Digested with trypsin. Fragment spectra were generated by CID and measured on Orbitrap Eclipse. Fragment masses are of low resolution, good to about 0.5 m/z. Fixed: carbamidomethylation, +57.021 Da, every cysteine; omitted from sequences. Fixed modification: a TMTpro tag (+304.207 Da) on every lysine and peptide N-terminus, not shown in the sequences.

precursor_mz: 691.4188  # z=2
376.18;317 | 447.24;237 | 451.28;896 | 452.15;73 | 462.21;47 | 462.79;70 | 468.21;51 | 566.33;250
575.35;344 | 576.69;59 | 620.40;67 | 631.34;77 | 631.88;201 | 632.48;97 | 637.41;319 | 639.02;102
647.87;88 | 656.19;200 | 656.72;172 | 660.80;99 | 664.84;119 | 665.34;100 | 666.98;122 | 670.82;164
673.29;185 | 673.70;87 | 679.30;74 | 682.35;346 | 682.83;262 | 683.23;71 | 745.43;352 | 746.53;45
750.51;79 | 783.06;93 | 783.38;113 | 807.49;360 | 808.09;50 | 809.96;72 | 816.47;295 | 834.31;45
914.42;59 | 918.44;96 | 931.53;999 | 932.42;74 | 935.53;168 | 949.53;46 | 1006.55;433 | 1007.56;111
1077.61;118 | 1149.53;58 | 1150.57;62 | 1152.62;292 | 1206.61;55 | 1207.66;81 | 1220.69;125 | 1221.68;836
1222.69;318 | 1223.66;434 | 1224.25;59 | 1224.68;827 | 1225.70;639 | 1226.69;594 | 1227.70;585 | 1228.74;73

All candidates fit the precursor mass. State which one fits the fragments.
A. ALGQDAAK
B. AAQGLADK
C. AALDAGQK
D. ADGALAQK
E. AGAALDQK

B
Matched b and y ions stand at 5 for A, 15 for B, 8 for C, 5 for D and 7 for E.

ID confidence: near certain
Peak assignments: [(376.18, "b1"), (447.24, "b2"), (451.28, "y1"), (452.15, "y1 13C"), (468.21, "y6 2+"), (566.33, "y2"), (575.35, "b3"), (620.40, "y3-NH3"), (632.48, "b4"), (637.41, "y3"), (682.35, "p-H2O 2+"), (745.43, "b5"), (746.53, "b5 13C"), (750.51, "y4"), (807.49, "y5"), (816.47, "b6"), (914.42, "b7-NH3"), (918.44, "y6-NH3"), (931.53, "b7"), (932.42, "b7 13C"), (935.53, "y6"), (1006.55, "y7"), (1007.56, "y7 13C")]